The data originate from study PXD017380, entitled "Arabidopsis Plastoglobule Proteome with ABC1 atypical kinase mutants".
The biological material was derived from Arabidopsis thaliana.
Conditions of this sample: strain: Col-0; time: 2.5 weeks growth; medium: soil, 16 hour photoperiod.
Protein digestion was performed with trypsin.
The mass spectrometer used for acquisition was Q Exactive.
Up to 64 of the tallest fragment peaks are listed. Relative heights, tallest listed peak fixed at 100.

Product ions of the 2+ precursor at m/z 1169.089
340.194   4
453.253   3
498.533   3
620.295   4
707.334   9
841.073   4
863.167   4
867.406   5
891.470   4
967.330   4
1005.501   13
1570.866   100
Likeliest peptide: DASYTTQPLELLNALSFDNPK (high)
Chemical formula: C104H161N25O36
Theoretical neutral mass: 2336.1536 Da
Intensity explained: 82%
Backbone bonds with an ion: 5 of 20
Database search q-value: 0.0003
What each peak is:
340.194   4 <?>
453.253   3 <?>
498.533   3 <?>
620.295   4 <y5>
707.334   9 <y6>
841.073   4 <?>
863.167   4 <?>
867.406   5 <?>
891.470   4 <y8>
967.330   4 <?>
1005.501   13 <y9>
1570.866   100 <y14>